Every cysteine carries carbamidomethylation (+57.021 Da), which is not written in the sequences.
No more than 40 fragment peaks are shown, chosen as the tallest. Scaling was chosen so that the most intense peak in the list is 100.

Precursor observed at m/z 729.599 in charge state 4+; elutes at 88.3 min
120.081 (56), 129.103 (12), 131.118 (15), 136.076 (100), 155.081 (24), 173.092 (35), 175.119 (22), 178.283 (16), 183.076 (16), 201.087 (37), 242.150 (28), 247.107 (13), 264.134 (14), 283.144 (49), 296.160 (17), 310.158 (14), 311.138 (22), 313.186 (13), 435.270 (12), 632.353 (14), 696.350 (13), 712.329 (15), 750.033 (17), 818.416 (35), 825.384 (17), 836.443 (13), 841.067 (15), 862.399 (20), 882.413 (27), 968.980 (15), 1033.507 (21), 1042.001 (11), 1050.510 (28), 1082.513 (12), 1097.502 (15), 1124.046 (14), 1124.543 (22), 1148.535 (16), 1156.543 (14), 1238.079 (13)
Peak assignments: y1 (175.119), y3 (435.270), y5 (696.350), y6 (825.384), y7 (882.413), y9 (1097.502), y17 2+ (1082.513), b2 (201.087), y4-NH3 2+ (283.144), y5-CH4SO (632.353), y7-CH4SO (818.416), y9-CH4SO (1033.507), y10-CH4SO (1148.535), y17-CH4SO 2+ (1050.510), b2-H2O (183.076), b3-H2O (296.160), a2 (173.092), internal LQ (242.150), internal YF (311.138), internal ALQ (313.186), immonium F (120.081), immonium Y (136.076)
Match: EALQYFYFLRDEKDSQGENM(ox)FLR
Match confidence: probable, 90%
Alternative assignments: none found
Backbone bonds with an ion: 8 of 22
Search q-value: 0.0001
Protein match: Nuclear pore complex protein Nup93 (Nup93, Q8BJ71)
Position in protein: 546-568
Observed mass: 2914.367 Da

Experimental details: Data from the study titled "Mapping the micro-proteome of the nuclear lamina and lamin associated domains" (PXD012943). The biological source of the sample is Mus musculus. Enzymatic digestion was performed using trypsin. Measured on LTQ Orbitrap (HCD).